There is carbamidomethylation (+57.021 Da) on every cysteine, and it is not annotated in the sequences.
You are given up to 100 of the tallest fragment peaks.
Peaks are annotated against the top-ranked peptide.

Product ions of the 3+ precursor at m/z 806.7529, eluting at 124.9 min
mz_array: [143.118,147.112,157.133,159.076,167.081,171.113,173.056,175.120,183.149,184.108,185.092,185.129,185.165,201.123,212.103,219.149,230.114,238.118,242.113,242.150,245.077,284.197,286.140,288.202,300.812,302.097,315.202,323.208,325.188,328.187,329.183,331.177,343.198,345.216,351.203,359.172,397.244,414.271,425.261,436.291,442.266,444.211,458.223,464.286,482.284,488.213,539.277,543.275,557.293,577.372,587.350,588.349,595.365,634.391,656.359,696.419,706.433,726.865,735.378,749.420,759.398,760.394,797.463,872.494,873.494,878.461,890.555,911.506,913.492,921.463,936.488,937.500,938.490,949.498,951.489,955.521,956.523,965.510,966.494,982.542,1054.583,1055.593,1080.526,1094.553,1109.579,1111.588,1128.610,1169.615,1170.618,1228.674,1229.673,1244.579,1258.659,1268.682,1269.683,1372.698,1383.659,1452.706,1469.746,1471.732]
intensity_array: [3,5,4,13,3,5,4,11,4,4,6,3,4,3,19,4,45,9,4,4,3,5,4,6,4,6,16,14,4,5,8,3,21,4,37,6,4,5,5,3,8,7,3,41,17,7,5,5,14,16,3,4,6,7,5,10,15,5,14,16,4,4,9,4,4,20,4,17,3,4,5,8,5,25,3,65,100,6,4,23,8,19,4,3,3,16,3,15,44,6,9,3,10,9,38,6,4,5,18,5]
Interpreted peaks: 175.120 -> y1 +R; 288.202 -> y2 +I; 425.261 -> y3 +H; 482.284 -> y4 +G; 595.365 -> y5 +I; 696.419 -> y6 +T; 797.463 -> y7 +T; 911.506 -> y8 +N; 982.542 -> y9 +A; 1111.588 -> y10 +E; 1258.659 -> y11 +F; 1372.698 -> y12 +N; 1469.746 -> y13 +P; 735.378 -> y13²⁺; 238.118 -> b3 +[Delta:H(2)C(2)]-PGG; 351.203 -> b4 +L; 464.286 -> b5 +L; 577.372 -> b6 +L; 634.391 -> b7 +G; 749.420 -> b8 +D; 878.461 -> b9 +E; 949.498 -> b10 +A; 965.510 -> y9-NH3; 1094.553 -> y10-NH3; 726.865 -> y13-NH3²⁺; 323.208 -> a4; 436.291 -> a5; 284.197 -> GLL internal; 286.140 -> LGD internal; 302.097 -> GDE internal; 359.172 -> PNF internal; 488.213 -> PNFE internal
Assignment: [Delta:H(2)C(2)]-PGGLLLGDEAPNFEANTTIGHIR (90%)
Theoretical neutral mass: 2417.2339 Da
Bonds covered: 20 of 22
Protein: Peroxiredoxin-6 (Prdx6, O35244)
Species: Rattus norvegicus

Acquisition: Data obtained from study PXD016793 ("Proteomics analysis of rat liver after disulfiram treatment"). The analysed material came from Rattus norvegicus. Sample conditions: strain: Sprague-Dawley; material: liver; treatment: disulfiram; dose: 100 mg/kg body weight; medium: standard diet; time: 12 weeks. The digesting enzyme was trypsin. Mass spectrometer: Q Exactive. Fragmentation method: HCD.